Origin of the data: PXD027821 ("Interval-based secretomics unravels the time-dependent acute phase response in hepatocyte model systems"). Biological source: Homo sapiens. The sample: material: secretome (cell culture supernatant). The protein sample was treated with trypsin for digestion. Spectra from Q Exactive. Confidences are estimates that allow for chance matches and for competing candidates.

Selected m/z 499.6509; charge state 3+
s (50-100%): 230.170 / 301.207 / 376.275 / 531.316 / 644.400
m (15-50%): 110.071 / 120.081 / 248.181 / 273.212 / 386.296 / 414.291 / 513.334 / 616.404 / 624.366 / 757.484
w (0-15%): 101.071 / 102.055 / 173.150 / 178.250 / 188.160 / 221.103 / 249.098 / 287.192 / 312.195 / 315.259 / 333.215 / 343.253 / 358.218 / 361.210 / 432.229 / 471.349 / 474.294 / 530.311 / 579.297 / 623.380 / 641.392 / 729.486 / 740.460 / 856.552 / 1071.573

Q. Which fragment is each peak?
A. 376.275 is y1 +K[TMT6plex]; 513.334 is y2 +H; 641.392 is y3 +Q; 740.460 is y4 +V; 361.210 is b1 +[TMT6plex]-M; 474.294 is b2 +L; 531.316 is b3 +G; 644.400 is b4 +I; 757.484 is b5 +L; 856.552 is b6 +V; 623.380 is y3-H2O; 624.366 is y3-NH3; 333.215 is a1; 616.404 is a4; 729.486 is a5; 101.071 is imm(Q); 110.071 is imm(H); 230.170 is intact tag

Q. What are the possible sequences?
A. [TMT6plex]-MLGILVQHK[TMT6plex]
Confidence in the match: very strong

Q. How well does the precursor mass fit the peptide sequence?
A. The calculated value is m/z 499.6511, and the resulting error is -0.4 ppm.